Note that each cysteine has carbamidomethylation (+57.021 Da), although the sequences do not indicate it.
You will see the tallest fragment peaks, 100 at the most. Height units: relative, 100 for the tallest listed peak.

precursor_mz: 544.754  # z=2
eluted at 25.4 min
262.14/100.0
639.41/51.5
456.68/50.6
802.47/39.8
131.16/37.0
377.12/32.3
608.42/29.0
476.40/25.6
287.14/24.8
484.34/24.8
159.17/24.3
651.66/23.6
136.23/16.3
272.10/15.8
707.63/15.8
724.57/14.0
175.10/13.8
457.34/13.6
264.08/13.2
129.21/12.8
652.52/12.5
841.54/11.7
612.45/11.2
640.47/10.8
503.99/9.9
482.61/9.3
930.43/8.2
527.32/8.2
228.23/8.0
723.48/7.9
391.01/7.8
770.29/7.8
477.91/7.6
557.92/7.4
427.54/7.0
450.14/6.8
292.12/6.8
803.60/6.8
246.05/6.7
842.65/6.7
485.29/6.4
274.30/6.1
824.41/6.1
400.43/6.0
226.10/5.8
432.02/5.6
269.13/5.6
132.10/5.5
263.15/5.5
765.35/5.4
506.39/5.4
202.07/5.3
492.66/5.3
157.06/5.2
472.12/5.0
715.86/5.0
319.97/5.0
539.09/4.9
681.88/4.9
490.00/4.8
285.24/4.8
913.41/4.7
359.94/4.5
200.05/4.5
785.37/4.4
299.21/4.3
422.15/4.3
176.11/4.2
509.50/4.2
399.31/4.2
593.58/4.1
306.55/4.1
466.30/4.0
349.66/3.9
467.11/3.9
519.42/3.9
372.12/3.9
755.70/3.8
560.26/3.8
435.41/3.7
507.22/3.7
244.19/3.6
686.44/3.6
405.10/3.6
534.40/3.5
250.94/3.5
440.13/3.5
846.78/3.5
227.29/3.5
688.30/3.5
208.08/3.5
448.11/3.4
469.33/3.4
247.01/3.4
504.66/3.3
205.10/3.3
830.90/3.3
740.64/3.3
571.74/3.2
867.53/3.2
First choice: SAQYYVN(deam)SR - 0.98
PTMs: deamidation on N7 | Calculated monoisotopic mass: 1087.4934 Da | Cleavages seen: 7 of 8 | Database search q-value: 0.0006 | From protein: Small ribosomal subunit protein uS2 (rpsB, A9W4G3) | Order not shown by the fragments: S1-A2
Peak assignments: 131.16 -> a2, 136.23 -> Imm-Y, 159.17 -> b2, 175.10 -> y1, 244.19 -> y2-18, 262.14 -> y2, 269.13 -> b3-18, 287.14 -> b3, 377.12 -> y3, 450.14 -> b4, 476.40 -> y4, 639.41 -> y5, 640.47 -> y5 isotope, 802.47 -> y6, 803.60 -> y6 isotope, 930.43 -> y7

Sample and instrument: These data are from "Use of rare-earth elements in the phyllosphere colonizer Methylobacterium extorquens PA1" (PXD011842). The analysed material came from Methylorubrum extorquens PA1. The sample: strain: PA1; material: bacterial cells. Enzymatic digestion was performed using trypsin. Instrument = Orbitrap Fusion; fragmentation = HCD. Fragment masses are of low resolution, good to about 0.5 m/z.